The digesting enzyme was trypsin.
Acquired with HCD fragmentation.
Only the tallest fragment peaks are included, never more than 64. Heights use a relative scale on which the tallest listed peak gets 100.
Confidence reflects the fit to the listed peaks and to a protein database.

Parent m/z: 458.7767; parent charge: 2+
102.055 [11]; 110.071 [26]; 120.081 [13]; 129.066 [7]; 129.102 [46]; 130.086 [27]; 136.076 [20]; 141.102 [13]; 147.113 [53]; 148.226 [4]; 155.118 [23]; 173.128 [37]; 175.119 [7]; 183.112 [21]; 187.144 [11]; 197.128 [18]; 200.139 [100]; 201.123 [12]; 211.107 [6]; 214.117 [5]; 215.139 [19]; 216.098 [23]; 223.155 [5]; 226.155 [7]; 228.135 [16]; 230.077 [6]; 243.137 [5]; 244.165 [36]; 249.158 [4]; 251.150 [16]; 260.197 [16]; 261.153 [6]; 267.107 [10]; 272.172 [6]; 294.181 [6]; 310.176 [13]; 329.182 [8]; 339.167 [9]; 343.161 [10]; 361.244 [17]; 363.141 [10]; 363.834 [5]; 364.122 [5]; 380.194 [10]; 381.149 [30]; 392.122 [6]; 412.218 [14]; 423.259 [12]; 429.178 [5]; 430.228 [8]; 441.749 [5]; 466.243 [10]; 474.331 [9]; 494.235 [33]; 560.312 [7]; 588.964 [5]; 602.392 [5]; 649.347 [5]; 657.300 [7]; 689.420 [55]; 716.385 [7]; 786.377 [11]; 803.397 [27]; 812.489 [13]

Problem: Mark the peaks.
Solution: 129.102: y1-H2O | 130.086: y1-NH3 | 147.113: y1 | 200.139: a2 | 211.107: b2-NH3 | 228.135: b2 | 260.197: y2 | 329.182: int ISQ | 361.244: y3 | 430.228: int SQIT | 474.331: y4 | 602.392: y5 | 689.420: y6

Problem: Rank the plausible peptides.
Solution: {"NISQITIK": 0.99}

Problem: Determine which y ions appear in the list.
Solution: y1, y2, y3, y4, y5 and y6.

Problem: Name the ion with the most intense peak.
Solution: Ion a2 is the peak at m/z 200.139: the first 2 residues (NI), charge 1+, minus CO.